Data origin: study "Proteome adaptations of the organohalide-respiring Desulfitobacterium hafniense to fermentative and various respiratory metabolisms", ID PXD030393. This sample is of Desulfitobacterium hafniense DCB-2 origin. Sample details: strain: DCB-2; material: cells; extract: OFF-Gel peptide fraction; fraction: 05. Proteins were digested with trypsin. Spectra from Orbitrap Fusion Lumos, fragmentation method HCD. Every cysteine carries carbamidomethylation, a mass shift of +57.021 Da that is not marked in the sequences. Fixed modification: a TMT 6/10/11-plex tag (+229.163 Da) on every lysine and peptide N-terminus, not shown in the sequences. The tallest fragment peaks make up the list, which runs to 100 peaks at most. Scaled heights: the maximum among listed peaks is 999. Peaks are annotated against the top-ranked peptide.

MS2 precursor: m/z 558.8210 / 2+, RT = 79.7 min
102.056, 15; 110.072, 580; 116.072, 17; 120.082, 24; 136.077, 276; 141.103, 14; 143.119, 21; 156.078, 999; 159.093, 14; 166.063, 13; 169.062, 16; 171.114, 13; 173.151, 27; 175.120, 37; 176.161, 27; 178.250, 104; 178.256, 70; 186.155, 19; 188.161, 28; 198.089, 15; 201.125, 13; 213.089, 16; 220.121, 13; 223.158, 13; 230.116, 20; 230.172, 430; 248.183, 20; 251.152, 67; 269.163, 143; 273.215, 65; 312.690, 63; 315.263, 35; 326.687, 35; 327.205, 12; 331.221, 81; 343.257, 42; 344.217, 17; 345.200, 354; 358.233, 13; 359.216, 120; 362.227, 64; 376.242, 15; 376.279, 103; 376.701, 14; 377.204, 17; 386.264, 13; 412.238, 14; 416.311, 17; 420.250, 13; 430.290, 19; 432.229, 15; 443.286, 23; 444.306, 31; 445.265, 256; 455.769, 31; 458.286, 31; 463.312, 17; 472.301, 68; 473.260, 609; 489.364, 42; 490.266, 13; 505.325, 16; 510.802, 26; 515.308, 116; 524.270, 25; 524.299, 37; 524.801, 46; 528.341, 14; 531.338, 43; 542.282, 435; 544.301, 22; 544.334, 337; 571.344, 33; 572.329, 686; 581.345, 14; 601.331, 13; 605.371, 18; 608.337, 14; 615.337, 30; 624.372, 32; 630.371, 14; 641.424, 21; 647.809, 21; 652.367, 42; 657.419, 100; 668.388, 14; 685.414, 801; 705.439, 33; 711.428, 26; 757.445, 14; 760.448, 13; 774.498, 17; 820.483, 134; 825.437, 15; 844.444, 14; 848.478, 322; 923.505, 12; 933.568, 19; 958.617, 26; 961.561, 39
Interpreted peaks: 156.08 is y1, 269.16 is y2, 432.23 is y3, 359.22 is b1, 473.26 is b2, 572.33 is b3, 685.41 is b4, 848.48 is b5, 961.56 is b6, 251.15 is y2-H2O, 668.39 is b4-NH3, 331.22 is a1, 445.27 is a2, 544.33 is a3, 657.42 is a4, 820.48 is a5, 933.57 is a6, 327.21 is internal-NVL, 102.06 is imm(E), 110.07 is imm(H), 136.08 is imm(Y), 230.17 is intact tag
Candidate: ENVLYLH [95%]
Mods: only the fixed ones; Elemental formula: C49[13C]4H82N11[15N]O14; Precursor error: +8.6 ppm; Cleavages seen: 6 of 6; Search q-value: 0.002; From protein: CTP synthase (pyrG, Q24MK9); Specificity: one end was not made by the enzyme; Order not shown by the fragments: none